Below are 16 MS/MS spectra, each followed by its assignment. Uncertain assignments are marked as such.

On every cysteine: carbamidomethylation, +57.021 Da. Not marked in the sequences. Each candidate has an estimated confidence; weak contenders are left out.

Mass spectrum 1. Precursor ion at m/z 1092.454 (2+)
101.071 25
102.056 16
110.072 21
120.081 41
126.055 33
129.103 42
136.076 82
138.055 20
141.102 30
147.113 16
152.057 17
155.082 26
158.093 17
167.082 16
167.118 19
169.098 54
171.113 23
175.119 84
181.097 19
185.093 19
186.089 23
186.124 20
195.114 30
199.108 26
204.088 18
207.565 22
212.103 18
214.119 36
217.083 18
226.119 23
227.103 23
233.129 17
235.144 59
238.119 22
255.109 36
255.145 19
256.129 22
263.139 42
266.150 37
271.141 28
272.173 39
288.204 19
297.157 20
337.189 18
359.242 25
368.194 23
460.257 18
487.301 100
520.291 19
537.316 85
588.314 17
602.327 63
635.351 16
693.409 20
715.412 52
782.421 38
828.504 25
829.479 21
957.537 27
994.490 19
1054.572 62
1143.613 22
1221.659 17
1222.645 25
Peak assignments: 102.056 (E immonium), 136.076 (Y immonium), 158.093 (y_1-NH3), 175.119 (y_1), 235.144 (a_2), 263.139 (b_2), 288.204 (y_2), 359.242 (y_3), 487.301 (y_5), 602.327 (y_6), 715.412 (y_7), 828.504 (y_8), 957.537 (y_9), 1143.613 (y_11)
First choice: YVANS[Phospho]GSS[Phospho]DGEEIIDGAALR
Certainty: weak
Could also be: YVANS[Phospho]GS[Phospho]SDGEEIIDGAALR, very weak; YVANSGS[Phospho]S[Phospho]DGEEIIDGAALR, very weak
Same sequence; the site is what is uncertain.
Source protein: MFS transporter (NCU04656, Q1K6F9) | Observed mass: 2182.893 Da

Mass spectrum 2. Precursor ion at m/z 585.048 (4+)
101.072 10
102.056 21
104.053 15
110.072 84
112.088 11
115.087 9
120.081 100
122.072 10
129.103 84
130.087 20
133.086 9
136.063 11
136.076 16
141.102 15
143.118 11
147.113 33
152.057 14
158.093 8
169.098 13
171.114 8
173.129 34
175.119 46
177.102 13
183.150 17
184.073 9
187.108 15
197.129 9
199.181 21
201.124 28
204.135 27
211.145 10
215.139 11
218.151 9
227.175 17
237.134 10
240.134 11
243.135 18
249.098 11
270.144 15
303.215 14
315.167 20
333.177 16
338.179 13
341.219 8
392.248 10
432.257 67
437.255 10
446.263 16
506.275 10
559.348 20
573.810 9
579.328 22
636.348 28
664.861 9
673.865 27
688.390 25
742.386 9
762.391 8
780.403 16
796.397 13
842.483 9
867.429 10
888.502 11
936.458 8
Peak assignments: 110.072 (H immonium), 112.088 (R-NH3 immonium), 120.081 (F immonium), 158.093 (y_1-NH3), 173.129 (a_2), 175.119 (y_1), 201.124 (b_2), 270.144 (b_3-H3PO4), 315.167 (int GSGI), 432.257 (y_4), 437.255 (int VHVT), 506.275 (b_5-H3PO4), 579.328 (y_5), 636.348 (y_6), 673.865 (b_14-H3PO4 2+), 762.391 (y_8-H2O), 780.403 (y_8)
First choice: SLS[Phospho]VHVTRPSVGSGIGSGFGSIR
Certainty: weak
Could also be: SLSVHVTRPS[Phospho]VGSGIGSGFGSIR, very weak; SLSVHVTRPSVGS[Phospho]GIGSGFGSIR, very weak; SLSVHVT[Phospho]RPSVGSGIGSGFGSIR, very weak
Same sequence; the site is what is uncertain.
Source protein: Mechanosensitive ion channel protein (stk-55, Q1K8H2) | Observed mass: 2336.163 Da

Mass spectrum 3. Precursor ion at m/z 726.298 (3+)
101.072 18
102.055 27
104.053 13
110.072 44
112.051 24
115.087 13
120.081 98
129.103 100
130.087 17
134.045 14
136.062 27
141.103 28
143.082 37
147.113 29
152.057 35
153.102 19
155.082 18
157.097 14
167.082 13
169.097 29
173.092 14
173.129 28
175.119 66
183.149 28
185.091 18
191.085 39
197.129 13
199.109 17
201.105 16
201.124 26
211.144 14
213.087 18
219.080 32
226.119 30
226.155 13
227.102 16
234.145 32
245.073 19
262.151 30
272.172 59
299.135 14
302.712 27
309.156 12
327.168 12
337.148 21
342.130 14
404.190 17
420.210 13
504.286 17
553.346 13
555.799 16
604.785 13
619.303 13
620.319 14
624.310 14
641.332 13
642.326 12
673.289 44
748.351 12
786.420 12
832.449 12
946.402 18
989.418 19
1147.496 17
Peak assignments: 102.055 (E immonium), 104.053 (M immonium), 175.119 (y_1), 191.085 (a_2), 219.080 (b_2), 262.151 (y_2), 504.286 (y_4), 619.303 (y_5), 748.351 (y_6), 989.418 (y_9-H3PO4), 1147.496 (b_12)
First choice: SMVDLASPMSAGS[Phospho]DEDLESR
Certainty: weak
Could also be: SMVDLASPMS[Phospho]AGSDEDLESR, very weak; SMVDLAS[Phospho]PMSAGSDEDLESR, very weak
Same sequence; the site is what is uncertain.
Source protein: Uncharacterized protein (NCU01908, Q7SH98) | Observed mass: 2175.872 Da

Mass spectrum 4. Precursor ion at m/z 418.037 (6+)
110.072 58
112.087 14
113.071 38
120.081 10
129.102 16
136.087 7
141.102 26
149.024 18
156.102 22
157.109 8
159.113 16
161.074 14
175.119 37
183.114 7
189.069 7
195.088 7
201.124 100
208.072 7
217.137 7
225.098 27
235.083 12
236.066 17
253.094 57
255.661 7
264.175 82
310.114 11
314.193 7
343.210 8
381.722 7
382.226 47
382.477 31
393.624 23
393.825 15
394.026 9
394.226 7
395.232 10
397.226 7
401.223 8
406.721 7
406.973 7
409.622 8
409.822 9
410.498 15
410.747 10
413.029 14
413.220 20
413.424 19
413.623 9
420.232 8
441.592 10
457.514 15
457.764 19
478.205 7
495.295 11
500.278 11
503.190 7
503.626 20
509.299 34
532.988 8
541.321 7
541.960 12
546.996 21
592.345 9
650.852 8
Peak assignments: 110.072 (H immonium), 112.087 (R-NH3 immonium), 157.109 (y_1-H2O), 175.119 (y_1), 201.124 (a_2), 255.661 (y_4-NH3 2+), 264.175 (y_4 2+), 310.114 (int DHG), 314.193 (y_2-NH3)
First choice: DIDHGMIS[Phospho]VRPPSRPAS[Phospho]PVRR
Certainty: very weak
Could also be: DIDHGMIS[Phospho]VRPPS[Phospho]RPASPVRR, very weak; DIDHGMISVRPPS[Phospho]RPAS[Phospho]PVRR, very weak
Same sequence; the site is what is uncertain.
Observed mass: 2502.178 Da

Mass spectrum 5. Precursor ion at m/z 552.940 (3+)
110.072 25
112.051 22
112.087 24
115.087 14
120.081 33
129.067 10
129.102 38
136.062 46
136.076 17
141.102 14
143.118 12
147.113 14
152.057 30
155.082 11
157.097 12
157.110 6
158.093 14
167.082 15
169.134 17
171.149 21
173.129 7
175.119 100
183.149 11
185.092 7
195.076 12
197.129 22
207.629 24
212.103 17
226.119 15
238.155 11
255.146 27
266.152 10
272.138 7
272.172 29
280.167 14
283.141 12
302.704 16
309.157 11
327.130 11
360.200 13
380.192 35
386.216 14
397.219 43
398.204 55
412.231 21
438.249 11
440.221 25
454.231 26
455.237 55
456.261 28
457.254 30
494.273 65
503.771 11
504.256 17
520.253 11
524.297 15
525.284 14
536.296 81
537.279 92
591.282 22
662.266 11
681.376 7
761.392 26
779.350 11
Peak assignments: 112.087 (R-NH3 immonium), 157.110 (y_1-H2O), 158.093 (y_1-NH3), 175.119 (y_1), 266.152 (b_5 2+), 504.256 (y_5), 591.282 (y_6), 761.392 (y_8), 779.350 (b_7-H2O)
First choice: RSVTSS[Phospho]VVGLSNGSAR
Certainty: very weak
Could also be: RSVTS[Phospho]SVVGLSNGSAR, very weak; RS[Phospho]VTSSVVGLSNGSAR, very weak; RSVT[Phospho]SSVVGLSNGSAR, very weak
Same sequence; the site is what is uncertain.
Source protein: Mannosyl-oligosaccharide glucosidase (NCU01768, Q7RU87) | Observed mass: 1655.798 Da

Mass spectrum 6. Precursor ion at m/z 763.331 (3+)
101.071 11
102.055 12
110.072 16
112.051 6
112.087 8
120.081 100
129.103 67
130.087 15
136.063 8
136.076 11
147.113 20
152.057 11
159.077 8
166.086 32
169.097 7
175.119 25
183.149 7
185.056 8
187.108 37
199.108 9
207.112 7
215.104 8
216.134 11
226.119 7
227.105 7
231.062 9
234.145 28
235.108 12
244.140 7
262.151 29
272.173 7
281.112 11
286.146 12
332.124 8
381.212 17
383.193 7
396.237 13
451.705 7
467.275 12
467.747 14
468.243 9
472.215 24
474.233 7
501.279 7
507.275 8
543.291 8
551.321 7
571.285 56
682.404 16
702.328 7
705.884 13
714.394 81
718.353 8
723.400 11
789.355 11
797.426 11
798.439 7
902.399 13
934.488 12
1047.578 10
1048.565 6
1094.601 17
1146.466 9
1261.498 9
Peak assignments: 101.071 (Q immonium), 112.087 (R-NH3 immonium), 120.081 (F immonium), 175.119 (y_1), 244.140 (b_2), 262.151 (y_2), 286.146 (y_5 2+), 474.233 (y_4), 507.275 (b_5-H3PO4), 571.285 (y_5), 702.328 (y_6), 789.355 (y_7)
First choice: SRPPS[Phospho]PSSQSFNFSMPPDSR
Certainty: weak
Could also be: SRPPSPSSQS[Phospho]FNFSMPPDSR, very weak; SRPPSPS[Phospho]SQSFNFSMPPDSR, very weak; SRPPSPSS[Phospho]QSFNFSMPPDSR, very weak
Same sequence; the site is what is uncertain.
Source protein: F-box domain-containing protein (NCU03022, Q7SGZ4) | Observed mass: 2286.971 Da

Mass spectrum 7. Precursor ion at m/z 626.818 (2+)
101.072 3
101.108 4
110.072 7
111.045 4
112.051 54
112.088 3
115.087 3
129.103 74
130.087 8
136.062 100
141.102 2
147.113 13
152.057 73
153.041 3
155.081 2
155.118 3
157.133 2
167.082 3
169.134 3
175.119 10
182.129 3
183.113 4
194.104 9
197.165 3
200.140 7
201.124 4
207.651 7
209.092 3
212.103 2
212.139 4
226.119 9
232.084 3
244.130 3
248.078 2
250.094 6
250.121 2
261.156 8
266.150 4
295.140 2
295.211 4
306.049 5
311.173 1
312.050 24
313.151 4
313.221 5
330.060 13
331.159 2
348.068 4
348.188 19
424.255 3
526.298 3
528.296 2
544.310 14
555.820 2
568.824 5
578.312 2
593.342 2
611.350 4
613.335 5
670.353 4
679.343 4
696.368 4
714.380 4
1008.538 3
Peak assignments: 101.072 (Q immonium), 101.108 (a_1), 129.103 (y_1-H2O), 130.087 (y_1-NH3), 147.113 (y_1), 182.129 (b_2-H2O), 183.113 (b_2-NH3), 200.140 (b_2), 244.130 (y_2-NH3), 261.156 (y_2), 295.211 (b_3-H2O), 313.221 (b_3), 331.159 (y_3-NH3), 348.188 (y_3), 424.255 (b_4-NH3), 526.298 (y_5-H2O), 544.310 (y_5), 611.350 (b_6-H3PO4), 613.335 (y_6-H3PO4), 714.380 (y_7-H3PO4)
First choice: KAIQTS[Phospho]PVSNK
Certainty: strong
Could also be: KAIQT[Phospho]SPVSNK, very weak
Same sequence; the site is what is uncertain.
Source protein: Helicase swr-1 (crf1-1, Q7S133) | Observed mass: 1251.621 Da

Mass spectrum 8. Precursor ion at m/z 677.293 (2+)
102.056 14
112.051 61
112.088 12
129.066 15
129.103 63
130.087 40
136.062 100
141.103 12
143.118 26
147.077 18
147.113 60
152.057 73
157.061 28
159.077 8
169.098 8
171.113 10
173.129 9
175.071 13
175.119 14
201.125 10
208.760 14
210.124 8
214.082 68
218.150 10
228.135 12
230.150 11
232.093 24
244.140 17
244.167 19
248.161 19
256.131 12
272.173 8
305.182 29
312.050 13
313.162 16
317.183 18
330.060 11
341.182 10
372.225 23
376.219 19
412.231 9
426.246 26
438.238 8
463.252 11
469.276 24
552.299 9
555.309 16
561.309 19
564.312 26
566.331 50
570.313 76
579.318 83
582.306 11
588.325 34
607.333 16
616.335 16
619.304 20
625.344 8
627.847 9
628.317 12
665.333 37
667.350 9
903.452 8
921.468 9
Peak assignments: 112.088 (R-NH3 immonium), 129.103 (y_1-H2O), 130.087 (y_1-NH3), 147.113 (y_1), 230.150 (y_2-H2O), 244.140 (b_2), 248.161 (y_2), 305.182 (y_3), 313.162 (b_3-H3PO4), 376.219 (y_4), 426.246 (b_4-H3PO4), 463.252 (y_5)
First choice: RSS[Phospho]LS[Phospho]SLSAGTK
Certainty: weak
Could also be: RSS[Phospho]LSS[Phospho]LSAGTK, very weak; RS[Phospho]SLS[Phospho]SLSAGTK, very weak
Same sequence; the site is what is uncertain.
Source protein: non-specific serine/threonine protein kinase (stk-38, Q7SBC1) | Observed mass: 1352.571 Da

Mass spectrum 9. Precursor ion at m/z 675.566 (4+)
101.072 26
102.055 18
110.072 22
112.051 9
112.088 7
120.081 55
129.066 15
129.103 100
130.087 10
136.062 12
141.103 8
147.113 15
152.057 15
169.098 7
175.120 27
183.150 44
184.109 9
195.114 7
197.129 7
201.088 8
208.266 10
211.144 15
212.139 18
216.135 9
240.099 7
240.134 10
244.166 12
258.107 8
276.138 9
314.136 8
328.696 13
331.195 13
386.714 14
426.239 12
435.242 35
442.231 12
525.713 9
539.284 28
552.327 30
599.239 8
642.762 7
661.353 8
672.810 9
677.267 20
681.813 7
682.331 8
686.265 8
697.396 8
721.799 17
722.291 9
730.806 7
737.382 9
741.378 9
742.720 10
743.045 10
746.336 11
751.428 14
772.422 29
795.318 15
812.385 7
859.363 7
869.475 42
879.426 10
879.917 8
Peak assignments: 101.072 (a_2), 102.055 (E immonium), 110.072 (H immonium), 112.088 (R-NH3 immonium), 120.081 (F immonium), 129.066 (b_2), 129.103 (y_1-H2O), 130.087 (y_1-NH3), 147.113 (y_1), 183.150 (int LP-CO), 195.114 (int PP), 201.088 (int AE), 211.144 (int LP), 216.135 (y_2-H2O), 240.099 (int EQ-H2O), 258.107 (int EQ), 314.136 (int PSE), 331.195 (y_3), 386.714 (y_7 2+), 426.239 (y_8-H2O 2+), 435.242 (y_8 2+), 442.231 (int AEQL), 525.713 (b_10-H2O 2+), 539.284 (int PPSEK), 599.239 (b_11-H2O 2+), 642.762 (b_12-H2O 2+), 681.813 (b_14-H3PO4 2+), 686.265 (b_6), 721.799 (b_14-H2O 2+), 722.291 (b_14-NH3 2+), 730.806 (b_14 2+), 746.336 (b_15-H3PO4 2+), 772.422 (y_7), 795.318 (b_15 2+), 812.385 (b_8-H3PO4), 859.363 (b_16 2+), 869.475 (y_8)
First choice: GASS[Phospho]FRHSASFSSAEQLPPSEKPSK
Certainty: very weak
Could also be: GAS[Phospho]SFRHSASFSSAEQLPPSEKPSK, very weak; GASSFRHSAS[Phospho]FSSAEQLPPSEKPSK, very weak; GASSFRHSASFS[Phospho]SAEQLPPSEKPSK, very weak
Same sequence; the site is what is uncertain.
Observed mass: 2698.235 Da

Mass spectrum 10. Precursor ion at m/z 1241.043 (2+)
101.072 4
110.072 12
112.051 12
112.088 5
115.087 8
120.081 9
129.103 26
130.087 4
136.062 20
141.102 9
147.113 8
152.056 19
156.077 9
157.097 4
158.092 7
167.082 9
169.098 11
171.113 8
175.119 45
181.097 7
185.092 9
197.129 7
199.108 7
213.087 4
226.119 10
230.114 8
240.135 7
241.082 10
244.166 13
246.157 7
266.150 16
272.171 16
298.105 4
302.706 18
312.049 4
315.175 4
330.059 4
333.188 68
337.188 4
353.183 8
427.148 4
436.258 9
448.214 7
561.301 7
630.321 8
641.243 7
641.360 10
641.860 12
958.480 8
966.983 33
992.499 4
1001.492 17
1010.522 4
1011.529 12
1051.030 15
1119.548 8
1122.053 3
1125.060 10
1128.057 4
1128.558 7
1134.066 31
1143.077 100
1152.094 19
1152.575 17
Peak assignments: 101.072 (Q immonium), 112.088 (R-NH3 immonium), 120.081 (F immonium), 157.097 (a_2), 158.092 (y_1-NH3), 167.082 (b_2-H2O), 175.119 (y_1), 185.092 (b_2), 230.114 (int TAG), 246.157 (y_2), 266.150 (b_3-H2O), 315.175 (y_3-H2O), 333.188 (y_3), 353.183 (b_4-H3PO4), 448.214 (y_4), 561.301 (y_5), 630.321 (y_6-H3PO4), 966.983 (y_18-H3PO4 2+), 1011.529 (y_9-H3PO4)
First choice: SPVS[Phospho]PTAGEFTFAPRQS[Phospho]LDSAR
Certainty: weak
Could also be: S[Phospho]PVSPTAGEFTFAPRQS[Phospho]LDSAR, weak
Same sequence; the site is what is uncertain.
Source protein: Uncharacterized protein (NCU00521, Q7SCL6) | Observed mass: 2480.071 Da

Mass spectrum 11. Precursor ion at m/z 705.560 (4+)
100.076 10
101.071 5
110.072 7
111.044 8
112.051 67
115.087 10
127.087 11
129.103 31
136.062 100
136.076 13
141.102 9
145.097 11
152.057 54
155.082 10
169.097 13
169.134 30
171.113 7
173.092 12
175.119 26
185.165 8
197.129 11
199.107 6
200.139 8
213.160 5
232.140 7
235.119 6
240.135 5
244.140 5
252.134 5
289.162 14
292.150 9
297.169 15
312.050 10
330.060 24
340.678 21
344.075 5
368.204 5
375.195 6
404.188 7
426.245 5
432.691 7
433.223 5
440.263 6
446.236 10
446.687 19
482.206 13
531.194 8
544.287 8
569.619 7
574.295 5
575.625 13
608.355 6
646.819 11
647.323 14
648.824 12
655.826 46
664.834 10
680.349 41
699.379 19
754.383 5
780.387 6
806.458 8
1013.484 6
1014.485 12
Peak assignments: 110.072 (H immonium), 175.119 (y_1), 244.140 (b_2), 292.150 (y_5 2+), 340.678 (y_6 2+), 375.195 (y_3), 426.245 (b_4-H3PO4), 446.236 (y_4), 446.687 (b_8-H3PO4 2+), 482.206 (b_9-H3PO4 2+), 531.194 (b_9 2+), 680.349 (y_6), 780.387 (y_16 2+)
First choice: RSS[Phospho]LAS[Phospho]NNAAAGPGPAANGSLDPHAAER
Certainty: moderate
Could also be: RS[Phospho]SLAS[Phospho]NNAAAGPGPAANGSLDPHAAER, very weak
Same sequence; the site is what is uncertain.
Source protein: VAD-4 (vad-4, Q7RWE7) | Observed mass: 2818.211 Da

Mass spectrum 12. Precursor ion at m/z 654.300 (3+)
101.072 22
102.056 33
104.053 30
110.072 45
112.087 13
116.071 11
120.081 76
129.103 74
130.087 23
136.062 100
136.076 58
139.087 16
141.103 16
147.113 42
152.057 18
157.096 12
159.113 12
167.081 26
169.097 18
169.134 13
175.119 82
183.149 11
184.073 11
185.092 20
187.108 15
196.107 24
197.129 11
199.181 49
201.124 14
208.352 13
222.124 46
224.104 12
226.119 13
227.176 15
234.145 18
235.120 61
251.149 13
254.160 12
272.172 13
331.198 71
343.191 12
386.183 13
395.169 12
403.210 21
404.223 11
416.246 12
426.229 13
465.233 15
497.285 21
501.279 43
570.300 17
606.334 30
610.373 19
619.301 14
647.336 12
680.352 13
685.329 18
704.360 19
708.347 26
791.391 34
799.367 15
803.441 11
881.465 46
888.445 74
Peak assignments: 104.053 (M immonium), 112.087 (R-NH3 immonium), 175.119 (y_1), 386.183 (y_3-NH3), 403.210 (y_3), 497.285 (b_5-H3PO4), 610.373 (b_6-H3PO4), 647.336 (y_5), 680.352 (a_6), 704.360 (y_6), 708.347 (b_6), 791.391 (y_7), 888.445 (y_8)
First choice: GTRS[Phospho]LLTS[Phospho]PPSGMLPMR
Certainty: weak
Could also be: GT[Phospho]RSLLTS[Phospho]PPSGMLPMR, very weak; GTRS[Phospho]LLT[Phospho]SPPSGMLPMR, very weak
Same sequence; the site is what is uncertain.
Source protein: PUM-HD domain-containing protein (NCU16560, V5IR29) | Observed mass: 1959.878 Da

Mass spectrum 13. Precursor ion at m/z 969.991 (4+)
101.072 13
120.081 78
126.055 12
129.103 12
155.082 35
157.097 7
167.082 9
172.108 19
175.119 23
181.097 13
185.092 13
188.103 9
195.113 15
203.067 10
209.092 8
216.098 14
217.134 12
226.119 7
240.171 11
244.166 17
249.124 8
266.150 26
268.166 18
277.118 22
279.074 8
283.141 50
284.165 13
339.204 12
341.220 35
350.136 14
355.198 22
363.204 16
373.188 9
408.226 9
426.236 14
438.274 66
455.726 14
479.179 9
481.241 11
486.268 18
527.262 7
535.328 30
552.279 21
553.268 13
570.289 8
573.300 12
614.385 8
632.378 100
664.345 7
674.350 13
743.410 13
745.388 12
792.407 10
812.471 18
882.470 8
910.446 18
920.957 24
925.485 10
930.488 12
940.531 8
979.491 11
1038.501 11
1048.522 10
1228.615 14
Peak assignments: 101.072 (Q immonium), 120.081 (F immonium), 129.103 (y_1-H2O), 155.082 (int PG), 157.097 (int PS-CO), 167.082 (int PS-H2O), 185.092 (int PS), 188.103 (a_2), 195.113 (int PP), 216.098 (b_2), 226.119 (int QP), 244.166 (y_2), 266.150 (int PPA), 268.166 (y_5 2+), 279.074 (int PT[Phospho]), 283.141 (int PGQ), 339.204 (int PGIA), 341.220 (y_3), 355.198 (int PSVA), 363.204 (int PPPA), 373.188 (int PFQ), 426.236 (int PGIAS), 438.274 (y_4), 455.726 (y_8 2+), 481.241 (b_5-H2O), 527.262 (int PFPGQ), 535.328 (y_5), 552.279 (b_6-H2O), 553.268 (b_6-NH3), 570.289 (b_6), 632.378 (y_6), 812.471 (y_8-H3PO4), 910.446 (y_8), 930.488 (y_19-H3PO4 2+), 940.531 (y_10-H3PO4), 979.491 (y_19 2+), 1038.501 (y_10)
First choice: NTPSVAPLTSPFPGQPGIASPPPAGPFQQGAPT[Phospho]PPPPPK
Certainty: strong
Could also be: none
Source protein: Protein transport protein sec31 (sec31, Q873A1) | Observed mass: 3875.935 Da

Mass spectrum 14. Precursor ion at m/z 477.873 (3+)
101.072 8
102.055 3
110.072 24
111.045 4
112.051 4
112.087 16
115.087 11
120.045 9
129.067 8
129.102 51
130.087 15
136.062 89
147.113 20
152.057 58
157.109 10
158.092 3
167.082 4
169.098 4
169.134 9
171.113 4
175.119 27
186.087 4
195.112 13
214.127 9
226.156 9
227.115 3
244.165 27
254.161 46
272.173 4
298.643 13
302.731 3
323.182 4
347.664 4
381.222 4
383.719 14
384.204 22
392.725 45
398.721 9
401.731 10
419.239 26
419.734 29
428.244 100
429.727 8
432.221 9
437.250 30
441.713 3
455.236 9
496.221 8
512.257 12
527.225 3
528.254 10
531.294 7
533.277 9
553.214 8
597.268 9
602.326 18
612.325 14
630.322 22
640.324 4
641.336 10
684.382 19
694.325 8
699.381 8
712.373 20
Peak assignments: 101.072 (Q immonium), 112.087 (R-NH3 immonium), 157.109 (y_1-H2O), 158.092 (y_1-NH3), 175.119 (y_1), 214.127 (b_2), 347.664 (y_6 2+), 384.204 (b_4-H3PO4), 432.221 (y_4-CH4SO), 455.236 (b_5-H3PO4), 496.221 (y_4), 512.257 (b_6-H3PO4), 553.214 (b_5), 597.268 (y_5), 630.322 (y_6-CH4SO), 640.324 (b_7-H3PO4), 694.325 (y_6)
First choice: RGS[Phospho]TAGQPTSM[Oxidation]SR
Certainty: moderate
Could also be: RGST[Phospho]AGQPTSM[Oxidation]SR, very weak
Same sequence; the site is what is uncertain.
Source protein: Pyridoxamine 5'-phosphate oxidase N-terminal domain-containing protein (NCU00590, Q7SI61) | Observed mass: 1430.597 Da

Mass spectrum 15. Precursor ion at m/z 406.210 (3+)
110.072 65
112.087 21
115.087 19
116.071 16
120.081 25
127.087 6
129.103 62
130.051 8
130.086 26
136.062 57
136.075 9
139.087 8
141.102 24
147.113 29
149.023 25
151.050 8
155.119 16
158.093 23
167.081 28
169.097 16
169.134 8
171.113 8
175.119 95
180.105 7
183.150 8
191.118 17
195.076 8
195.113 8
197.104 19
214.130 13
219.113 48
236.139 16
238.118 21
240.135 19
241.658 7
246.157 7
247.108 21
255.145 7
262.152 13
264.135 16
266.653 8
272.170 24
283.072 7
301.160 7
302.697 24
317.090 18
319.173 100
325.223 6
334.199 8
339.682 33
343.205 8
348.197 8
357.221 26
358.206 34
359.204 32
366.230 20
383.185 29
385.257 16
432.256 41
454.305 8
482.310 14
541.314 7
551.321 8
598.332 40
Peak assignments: 112.087 (R-NH3 immonium), 158.093 (y_1-NH3), 175.119 (y_1), 241.658 (y_4 2+), 319.173 (b_7-H3PO4 2+), 385.257 (y_3), 482.310 (y_4)
First choice: TRS[Phospho]PAAAPPIR
Certainty: moderate
Could also be: T[Phospho]RSPAAAPPIR, very weak
Same sequence; the site is what is uncertain.
Source protein: Pre-mRNA-splicing factor cwc22 (msp-1, Q7RX84) | Observed mass: 1215.608 Da

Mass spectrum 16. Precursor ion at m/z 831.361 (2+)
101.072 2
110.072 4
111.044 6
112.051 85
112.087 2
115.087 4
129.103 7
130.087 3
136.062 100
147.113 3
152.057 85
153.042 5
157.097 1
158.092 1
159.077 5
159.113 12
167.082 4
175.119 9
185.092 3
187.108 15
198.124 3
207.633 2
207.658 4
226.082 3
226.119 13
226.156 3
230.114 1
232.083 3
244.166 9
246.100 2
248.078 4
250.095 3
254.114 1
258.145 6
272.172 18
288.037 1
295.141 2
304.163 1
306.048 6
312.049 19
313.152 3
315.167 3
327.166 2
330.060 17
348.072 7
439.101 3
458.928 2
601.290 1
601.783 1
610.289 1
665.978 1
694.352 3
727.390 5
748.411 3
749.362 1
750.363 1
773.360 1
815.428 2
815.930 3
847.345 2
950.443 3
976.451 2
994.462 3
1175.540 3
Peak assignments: 101.072 (Q immonium), 112.087 (R-NH3 immonium), 158.092 (y_1-NH3), 159.113 (a_2), 175.119 (y_1), 187.108 (b_2), 258.145 (b_3), 272.172 (y_2), 327.166 (b_4-H2O), 610.289 (y_12-H3PO4 2+), 749.362 (y_7-H3PO4), 994.462 (y_10-H3PO4)
First choice: SVASPQSSASGYTS[Phospho]PR
Certainty: moderate
Could also be: SVASPQSSAS[Phospho]GYTSPR, very weak; SVASPQSSASGYT[Phospho]SPR, very weak
Same sequence; the site is what is uncertain.
Source protein: Vacuolar fusion protein mon1 (apg-13, Q870Q4) | Observed mass: 1660.707 Da

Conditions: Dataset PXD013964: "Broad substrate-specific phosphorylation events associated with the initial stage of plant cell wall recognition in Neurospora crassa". The sample was taken from Neurospora crassa. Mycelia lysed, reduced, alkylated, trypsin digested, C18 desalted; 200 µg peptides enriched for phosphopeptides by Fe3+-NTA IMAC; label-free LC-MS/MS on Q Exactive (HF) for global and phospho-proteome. The digest was prepared with trypsin.